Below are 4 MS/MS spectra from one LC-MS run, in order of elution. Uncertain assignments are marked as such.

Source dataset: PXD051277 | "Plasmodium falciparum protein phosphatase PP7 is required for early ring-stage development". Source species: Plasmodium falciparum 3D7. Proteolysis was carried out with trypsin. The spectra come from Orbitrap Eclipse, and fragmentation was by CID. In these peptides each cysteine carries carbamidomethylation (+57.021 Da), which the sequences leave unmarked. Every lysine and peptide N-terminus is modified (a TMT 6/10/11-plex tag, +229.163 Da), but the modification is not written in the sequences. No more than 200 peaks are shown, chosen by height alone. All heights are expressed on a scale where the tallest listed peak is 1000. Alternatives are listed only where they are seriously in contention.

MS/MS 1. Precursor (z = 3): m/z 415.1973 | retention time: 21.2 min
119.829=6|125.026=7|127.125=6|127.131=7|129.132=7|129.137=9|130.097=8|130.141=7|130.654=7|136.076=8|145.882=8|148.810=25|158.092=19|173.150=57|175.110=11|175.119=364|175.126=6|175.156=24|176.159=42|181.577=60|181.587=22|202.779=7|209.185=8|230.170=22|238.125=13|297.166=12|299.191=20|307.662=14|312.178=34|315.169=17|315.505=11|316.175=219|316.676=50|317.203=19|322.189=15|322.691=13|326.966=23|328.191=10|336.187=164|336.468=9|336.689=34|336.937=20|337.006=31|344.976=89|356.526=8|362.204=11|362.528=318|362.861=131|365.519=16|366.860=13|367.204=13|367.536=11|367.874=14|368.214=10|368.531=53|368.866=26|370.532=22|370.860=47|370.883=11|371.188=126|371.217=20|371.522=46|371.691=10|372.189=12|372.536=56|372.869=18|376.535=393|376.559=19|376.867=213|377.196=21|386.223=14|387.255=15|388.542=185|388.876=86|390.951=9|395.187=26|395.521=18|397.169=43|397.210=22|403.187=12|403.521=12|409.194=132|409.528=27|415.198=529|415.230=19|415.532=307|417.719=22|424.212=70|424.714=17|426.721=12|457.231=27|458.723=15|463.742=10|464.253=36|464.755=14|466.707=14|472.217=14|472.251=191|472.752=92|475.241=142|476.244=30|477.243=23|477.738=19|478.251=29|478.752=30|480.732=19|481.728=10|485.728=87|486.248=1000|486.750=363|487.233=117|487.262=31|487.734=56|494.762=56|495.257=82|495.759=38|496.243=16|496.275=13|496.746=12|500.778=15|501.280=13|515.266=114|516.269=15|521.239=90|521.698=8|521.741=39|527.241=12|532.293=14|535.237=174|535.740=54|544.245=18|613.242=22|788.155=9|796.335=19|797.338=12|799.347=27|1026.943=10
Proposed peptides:
- S(ph)SERYHR (good)
Formula: C46[13C]4H80N16[15N]O18P
Precursor error: -0.7 ppm
Protein match: U1 snRNP-associated protein, putative (PF3D7_1452700, Q8IKU9)
Residues: 268-274
Organism: Plasmodium falciparum
Observed mass: 1242.570 Da
Stretches of unproven order: S2-E3
Fragment assignments: 127.125 tag reporter; 127.131 tag reporter; 129.132 tag reporter; 129.137 tag reporter; 130.141 tag reporter; 136.076 Y immonium; 158.092 y(1)-NH3; 175.119 y(1); 230.170 whole tag; 238.125 y(3) 2+; 307.662 y(4)-NH3 2+; 312.178 y(2); 316.175 y(4) 2+; 316.676 y(4) 2+ isotope; 336.187 b(4)-H3PO4 2+; 336.689 b(4)-H3PO4 2+ isotope; 386.223 b(2)-H3PO4; 397.169 b(1); 409.194 prec-H2O 3+; 409.528 prec-H2O 3+ isotope; 415.198 prec 3+; 415.532 prec 3+ isotope; 417.719 b(5)-H3PO4 2+; 424.212 y(6) 2+; 424.714 y(6) 2+ isotope; 457.231 y(3)-H2O; 466.707 b(5) 2+; 475.241 y(3); 476.244 y(3) isotope; 486.248 b(6)-H3PO4 2+; 486.750 b(6)-H3PO4 2+ isotope; 515.266 b(3)-H3PO4; 516.269 b(3)-H3PO4 isotope; 535.237 b(6) 2+; 535.740 b(6) 2+ isotope; 613.242 b(3)

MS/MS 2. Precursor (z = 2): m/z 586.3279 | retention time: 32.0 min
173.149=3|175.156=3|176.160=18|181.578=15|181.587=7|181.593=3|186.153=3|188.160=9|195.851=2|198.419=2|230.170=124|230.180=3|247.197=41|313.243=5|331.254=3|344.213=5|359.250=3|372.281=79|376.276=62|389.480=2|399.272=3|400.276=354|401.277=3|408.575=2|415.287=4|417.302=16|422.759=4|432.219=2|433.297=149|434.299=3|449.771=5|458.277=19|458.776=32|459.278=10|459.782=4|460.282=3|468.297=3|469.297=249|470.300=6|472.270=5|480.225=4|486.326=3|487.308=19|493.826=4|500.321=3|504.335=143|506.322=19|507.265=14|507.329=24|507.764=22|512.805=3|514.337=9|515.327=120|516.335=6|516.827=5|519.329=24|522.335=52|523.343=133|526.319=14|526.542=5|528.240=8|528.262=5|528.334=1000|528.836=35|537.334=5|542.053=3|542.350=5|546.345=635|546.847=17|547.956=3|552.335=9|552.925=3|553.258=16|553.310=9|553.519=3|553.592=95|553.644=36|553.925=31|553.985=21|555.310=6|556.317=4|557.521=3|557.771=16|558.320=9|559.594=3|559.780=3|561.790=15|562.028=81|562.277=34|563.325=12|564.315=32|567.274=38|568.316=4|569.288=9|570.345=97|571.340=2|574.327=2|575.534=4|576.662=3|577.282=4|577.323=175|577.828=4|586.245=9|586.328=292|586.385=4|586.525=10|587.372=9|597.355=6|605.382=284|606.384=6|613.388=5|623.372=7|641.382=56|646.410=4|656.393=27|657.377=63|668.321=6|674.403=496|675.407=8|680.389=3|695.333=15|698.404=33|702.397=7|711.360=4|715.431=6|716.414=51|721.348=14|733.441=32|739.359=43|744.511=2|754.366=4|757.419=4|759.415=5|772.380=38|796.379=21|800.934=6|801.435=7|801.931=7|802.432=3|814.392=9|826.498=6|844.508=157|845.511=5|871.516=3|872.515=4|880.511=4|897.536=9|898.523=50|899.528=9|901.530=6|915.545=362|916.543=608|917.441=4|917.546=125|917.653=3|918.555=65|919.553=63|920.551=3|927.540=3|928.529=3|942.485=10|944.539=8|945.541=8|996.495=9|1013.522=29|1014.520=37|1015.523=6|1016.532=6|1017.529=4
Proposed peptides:
- GLTS(ph)AGK (tentative)
- GLT(ph)SAGK (tentative)
Localization is not certain.
Protein match: Ribosomal protein L15 (PF3D7_0415900, C0H4A6)
Residues: 164-170
Organism: Plasmodium falciparum
Observed mass: 1170.641 Da
Fragment assignments, taking the likeliest candidate: 230.170 whole tag; 359.250 y(1)-NH3; 372.281 a(2); 376.276 y(1); 400.276 b(2); 401.277 b(2) isotope; 415.287 y(2)-H2O; 433.297 y(2); 434.299 y(2) isotope; 486.326 y(3)-H2O; 487.308 y(3)-NH3; 504.335 y(3); 570.345 b(4)-H3PO4; 577.323 prec-H2O 2+; 577.828 prec-H2O 2+ isotope; 586.328 prec 2+; 641.382 b(5)-H3PO4; 668.321 b(4); 674.403 y(5)-H3PO4; 675.407 y(5)-H3PO4 isotope; 698.404 b(6)-H3PO4; 711.360 a(5); 721.348 b(5)-H2O; 739.359 b(5); 754.366 y(5)-H2O; 772.380 y(5); 796.379 b(6)

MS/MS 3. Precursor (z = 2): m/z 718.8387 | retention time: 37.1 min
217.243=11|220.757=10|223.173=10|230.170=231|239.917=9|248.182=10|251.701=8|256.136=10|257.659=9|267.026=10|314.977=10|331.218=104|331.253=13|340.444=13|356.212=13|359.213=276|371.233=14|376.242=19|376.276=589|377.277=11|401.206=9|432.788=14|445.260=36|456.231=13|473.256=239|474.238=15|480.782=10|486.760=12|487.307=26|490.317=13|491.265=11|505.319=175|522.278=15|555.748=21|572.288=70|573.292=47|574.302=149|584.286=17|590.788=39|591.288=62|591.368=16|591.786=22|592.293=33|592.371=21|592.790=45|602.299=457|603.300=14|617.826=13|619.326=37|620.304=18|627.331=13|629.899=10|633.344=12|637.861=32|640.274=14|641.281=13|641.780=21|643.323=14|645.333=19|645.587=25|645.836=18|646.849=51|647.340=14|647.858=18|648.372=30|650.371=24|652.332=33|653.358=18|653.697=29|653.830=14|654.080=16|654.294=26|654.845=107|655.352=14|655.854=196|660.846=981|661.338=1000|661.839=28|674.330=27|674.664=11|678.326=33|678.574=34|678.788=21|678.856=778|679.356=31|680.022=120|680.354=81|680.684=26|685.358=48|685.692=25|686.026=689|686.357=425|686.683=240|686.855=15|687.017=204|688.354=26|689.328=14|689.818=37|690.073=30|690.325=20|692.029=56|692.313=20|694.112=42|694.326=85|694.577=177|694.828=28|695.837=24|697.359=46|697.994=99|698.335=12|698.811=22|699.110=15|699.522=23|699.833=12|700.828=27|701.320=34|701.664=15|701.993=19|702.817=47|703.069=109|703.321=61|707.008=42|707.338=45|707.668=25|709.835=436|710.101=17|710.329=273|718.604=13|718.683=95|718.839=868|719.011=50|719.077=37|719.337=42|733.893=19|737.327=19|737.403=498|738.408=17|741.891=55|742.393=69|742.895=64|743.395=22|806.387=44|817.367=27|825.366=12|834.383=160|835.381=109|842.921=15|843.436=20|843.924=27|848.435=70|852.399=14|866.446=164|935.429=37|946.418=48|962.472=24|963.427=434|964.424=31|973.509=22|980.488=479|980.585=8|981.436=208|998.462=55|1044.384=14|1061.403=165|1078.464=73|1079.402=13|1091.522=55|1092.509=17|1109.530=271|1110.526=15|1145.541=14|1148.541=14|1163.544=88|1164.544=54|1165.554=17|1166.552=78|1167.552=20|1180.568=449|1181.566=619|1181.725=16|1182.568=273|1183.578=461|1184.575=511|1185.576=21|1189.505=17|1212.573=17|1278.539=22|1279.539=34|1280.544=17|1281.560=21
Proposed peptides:
- ENES(ph)YEK (good)
Formula: C53[13C]8H96N11[15N]2O24P
Precursor error: -0.7 ppm
Protein match: 26S proteasome regulatory subunit RPN10, putative (PF3D7_0807800, Q8IAR6)
Residues: 391-397
Organism: Plasmodium falciparum
Observed mass: 1435.663 Da
Stretches of unproven order: S4-Y5
Fragment assignments: 230.170 whole tag; 331.218 a(1); 359.213 b(1); 376.276 y(1); 377.277 y(1) isotope; 445.260 a(2); 456.231 b(2)-NH3; 473.256 b(2); 487.307 y(2)-H2O; 505.319 y(2); 574.302 a(3); 584.286 b(3)-H2O; 602.299 b(3); 603.300 b(3) isotope; 650.371 y(3)-H2O; 709.835 prec-H2O 2+; 718.839 prec 2+; 719.337 prec 2+ isotope; 737.403 y(4)-H3PO4; 738.408 y(4)-H3PO4 isotope; 817.367 y(4)-H2O; 834.383 b(5)-H3PO4; 835.381 b(5)-H3PO4 isotope; 866.446 y(5)-H3PO4; 946.418 y(5)-H2O; 963.427 b(6)-H3PO4; 964.424 b(6)-H3PO4 isotope; 980.488 y(6)-H3PO4; 1044.384 b(6)-NH3; 1061.403 b(6); 1078.464 y(6)

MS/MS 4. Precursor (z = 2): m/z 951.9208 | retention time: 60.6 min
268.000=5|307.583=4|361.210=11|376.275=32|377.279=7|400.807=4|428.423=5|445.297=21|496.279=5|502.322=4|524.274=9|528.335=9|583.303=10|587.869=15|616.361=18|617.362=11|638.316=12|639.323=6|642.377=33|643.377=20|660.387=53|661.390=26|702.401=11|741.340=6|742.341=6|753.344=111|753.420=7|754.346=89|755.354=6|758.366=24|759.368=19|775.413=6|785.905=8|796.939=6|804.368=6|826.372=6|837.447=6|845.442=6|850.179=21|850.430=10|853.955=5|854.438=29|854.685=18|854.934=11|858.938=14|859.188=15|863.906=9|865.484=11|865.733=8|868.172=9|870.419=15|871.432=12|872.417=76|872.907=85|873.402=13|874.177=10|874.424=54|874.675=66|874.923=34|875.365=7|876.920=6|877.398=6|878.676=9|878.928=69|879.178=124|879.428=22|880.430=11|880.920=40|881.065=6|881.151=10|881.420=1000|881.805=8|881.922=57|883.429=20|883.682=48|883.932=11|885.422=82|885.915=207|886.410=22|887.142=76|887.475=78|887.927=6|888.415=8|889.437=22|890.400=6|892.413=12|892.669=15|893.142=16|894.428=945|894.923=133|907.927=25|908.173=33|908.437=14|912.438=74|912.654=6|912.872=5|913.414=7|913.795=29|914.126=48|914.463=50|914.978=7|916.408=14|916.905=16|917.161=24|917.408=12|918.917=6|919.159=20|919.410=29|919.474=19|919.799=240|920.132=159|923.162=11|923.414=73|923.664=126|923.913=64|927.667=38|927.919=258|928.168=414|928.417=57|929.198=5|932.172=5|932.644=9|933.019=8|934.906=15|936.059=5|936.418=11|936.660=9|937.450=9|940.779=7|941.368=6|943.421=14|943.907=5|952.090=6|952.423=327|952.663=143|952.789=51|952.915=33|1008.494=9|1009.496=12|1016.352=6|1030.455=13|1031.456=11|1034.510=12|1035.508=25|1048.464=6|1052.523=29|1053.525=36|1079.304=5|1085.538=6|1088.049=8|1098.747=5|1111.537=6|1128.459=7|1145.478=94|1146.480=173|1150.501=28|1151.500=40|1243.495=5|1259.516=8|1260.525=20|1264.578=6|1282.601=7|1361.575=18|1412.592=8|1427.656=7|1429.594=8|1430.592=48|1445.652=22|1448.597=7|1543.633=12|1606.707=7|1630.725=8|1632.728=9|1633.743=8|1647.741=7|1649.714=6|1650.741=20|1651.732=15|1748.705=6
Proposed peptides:
- MYNDYNDNTS(ph)K (fair)
- MYNDYNDNT(ph)SK (speculative)
Localization is not certain.
Protein match: Uncharacterized protein (PF3D7_1445700, Q8IL16)
Residues: 174-184
Organism: Plasmodium falciparum
Observed mass: 1901.827 Da
Fragment assignments, taking the likeliest candidate: 361.210 b(1); 376.275 y(1); 377.279 y(1) isotope; 445.297 y(2)-H3PO4; 496.279 a(2); 524.274 b(2); 638.316 b(3); 639.323 b(3) isotope; 660.387 y(4)-H3PO4; 661.390 y(4)-H3PO4 isotope; 741.340 y(4)-NH3; 753.344 b(4); 754.346 b(4) isotope; 755.354 b(4) 2nd isotope; 758.366 y(4); 759.368 y(4) isotope; 775.413 y(5)-H3PO4; 888.415 a(5); 916.408 b(5); 917.408 b(5) isotope; 943.421 prec-NH3 2+; 1030.455 b(6); 1031.456 b(6) isotope; 1052.523 y(7)-H3PO4; 1053.525 y(7)-H3PO4 isotope; 1128.459 b(7)-NH3; 1145.478 b(7); 1150.501 y(7); 1151.500 y(7) isotope; 1259.516 b(8); 1361.575 y(9)-H2O; 1429.594 b(10)-H3PO4